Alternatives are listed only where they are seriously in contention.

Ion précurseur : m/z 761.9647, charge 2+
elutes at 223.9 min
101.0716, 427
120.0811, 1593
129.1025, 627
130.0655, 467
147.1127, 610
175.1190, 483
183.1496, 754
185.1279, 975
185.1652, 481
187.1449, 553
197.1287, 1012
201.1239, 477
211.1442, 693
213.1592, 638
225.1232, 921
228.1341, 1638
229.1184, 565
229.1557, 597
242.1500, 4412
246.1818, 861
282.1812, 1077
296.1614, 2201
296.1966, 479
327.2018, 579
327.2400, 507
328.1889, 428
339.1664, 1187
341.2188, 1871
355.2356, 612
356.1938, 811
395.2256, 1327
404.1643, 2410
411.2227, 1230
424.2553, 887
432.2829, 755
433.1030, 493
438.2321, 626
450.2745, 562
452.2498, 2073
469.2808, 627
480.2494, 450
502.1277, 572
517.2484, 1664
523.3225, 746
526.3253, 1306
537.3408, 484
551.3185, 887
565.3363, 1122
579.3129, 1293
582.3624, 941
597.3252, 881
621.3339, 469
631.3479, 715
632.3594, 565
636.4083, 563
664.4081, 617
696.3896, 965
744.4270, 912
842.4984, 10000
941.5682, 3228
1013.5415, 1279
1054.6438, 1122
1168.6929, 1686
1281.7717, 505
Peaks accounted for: 842.4984 [y8], 242.1500 [b3], 941.5682 [y9], 452.2498 [b5-NH3], 341.2188 [int ILN], 1168.6929 [y11], 228.1341 [int LN], 411.2227 [int PLAE], 1054.6438 [y10], 565.3363 [b6-NH3], 282.1812 [int PLA], 197.1287 [int VP], 185.1279 [int AI], 582.3624 [b6], 424.2553 [int NLVP], 597.3252 [int PLAESV], 246.1818 [y2], 432.2829 [y4], 183.1496 [int PL-CO], 211.1442 [int PL], 213.1592 [int LV], 129.1025 [y1-H2O], 469.2808 [b5], 664.4081 [b7-NH3], 355.2356 [b4], 147.1127 [y1], 229.1557 [y2-NH3], 327.2018 [int NLV], 632.3594 [y6], 327.2400 [y3-H2O], 1281.7717 [y12], 185.1652 [int LV-CO], 101.0716 [a2]
Match: GAILNLVPLAESVVK, 0.99
PTMs: none | Monoisotopic mass: 1521.9130 Da | Protein match: Thymidine kinase, cytosolic (TK1, P04183) | Species: Homo sapiens | Measured neutral mass: 1521.915 Da

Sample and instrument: The sample under study is from Homo sapiens. Experimental condition: material: formalin-fixed paraffin-embedded tumor tissue; clinical group: diffuse large B-cell lymphoma; mixed: patient tumor and super-SILAC cell line standard; extract: tryptic peptides, strong anion exchange fractionation. Peptides were fragmented with HCD.